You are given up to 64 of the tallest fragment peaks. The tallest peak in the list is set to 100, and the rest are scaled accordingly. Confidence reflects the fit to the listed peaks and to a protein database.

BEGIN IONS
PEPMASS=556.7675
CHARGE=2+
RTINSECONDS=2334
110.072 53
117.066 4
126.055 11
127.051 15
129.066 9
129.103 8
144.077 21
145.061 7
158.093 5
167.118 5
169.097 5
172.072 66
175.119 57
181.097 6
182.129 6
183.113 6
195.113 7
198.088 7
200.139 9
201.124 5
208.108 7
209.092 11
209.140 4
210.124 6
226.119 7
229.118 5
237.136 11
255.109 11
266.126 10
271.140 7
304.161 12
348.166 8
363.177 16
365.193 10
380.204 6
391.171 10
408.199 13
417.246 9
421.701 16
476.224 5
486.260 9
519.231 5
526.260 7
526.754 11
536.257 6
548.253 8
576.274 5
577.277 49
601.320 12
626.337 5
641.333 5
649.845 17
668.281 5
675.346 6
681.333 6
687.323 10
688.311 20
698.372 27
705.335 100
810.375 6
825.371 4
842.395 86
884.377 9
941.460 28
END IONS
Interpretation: [+43.0058]-QVHQC[+57.0215]IER
Probability correct: 0.99
Alternatives: none found
Modified residues: carbamylation on the N-terminus and carbamidomethylation on C5
Elemental formula: C44H73N17O15S
Calculated monoisotopic mass: 1111.5193 Da
Explained intensity: 66%
Cleavages seen: 7 of 7
What each peak is: {"110.07": "H immonium", "144.08": "a1", "158.09": "y1-NH3", "172.07": "b1", "175.12": "y1", "209.14": "int(VH-CO)", "237.14": "int(VH)", "266.13": "int(HQ)", "271.14": "b2", "304.16": "y2", "365.19": "int(VHQ)", "380.20": "a3", "391.17": "b3-NH3", "408.20": "b3", "417.25": "y3", "421.70": "y6++", "519.23": "b4-NH3", "536.26": "b4", "548.25": "parent-NH3++", "577.28": "y4", "687.32": "y5-H2O", "688.31": "y5-NH3", "705.34": "y5", "825.37": "y6-NH3", "842.40": "y6", "941.46": "y7"}

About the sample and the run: Organism of origin: Homo sapiens. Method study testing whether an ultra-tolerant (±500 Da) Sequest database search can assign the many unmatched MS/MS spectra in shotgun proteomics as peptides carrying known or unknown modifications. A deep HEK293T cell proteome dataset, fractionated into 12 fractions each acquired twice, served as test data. Experimental condition: strain: HEK293T; material: cells; method: Q Exactive, data-dependent MS/MS. Protease for the digest: trypsin. Tandem mass spectra were obtained by HCD.